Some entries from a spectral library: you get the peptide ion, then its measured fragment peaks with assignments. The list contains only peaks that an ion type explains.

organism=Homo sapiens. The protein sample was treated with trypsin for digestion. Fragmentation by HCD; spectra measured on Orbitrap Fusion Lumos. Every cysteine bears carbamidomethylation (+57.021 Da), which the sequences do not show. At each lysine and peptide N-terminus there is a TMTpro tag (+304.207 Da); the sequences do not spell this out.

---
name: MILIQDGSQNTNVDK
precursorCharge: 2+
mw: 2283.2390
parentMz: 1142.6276
mzs: [305.214, 408.260, 436.255, 451.320, 521.344, 549.340, 566.348, 662.423, 665.415, 775.507, 779.457, 880.506, 903.567, 994.549, 1018.593, 1122.609, 1133.618, 1249.637, 1266.659, 1381.690, 1404.746, 1492.728, 1509.747, 1622.827, 1718.898, 1735.923]
intensities: [2232, 1081, 7293, 7905, 1060, 6565, 4664, 10000, 1914, 4982, 2574, 1822, 2811, 2228, 3764, 944, 914, 900, 4747, 2910, 1411, 1857, 2930, 1180, 822, 1114]
ion: ["intact tag", "a1", "b1", "y1", "a2", "b2", "y2", "b3", "y3", "b4", "y4", "y5", "b5", "y6", "b6", "y7", "prec-H2O^2", "y9-NH3", "y9", "y10", "b10", "y11-NH3", "y11", "y12", "b13", "y13"]
Certainty: very high, 99%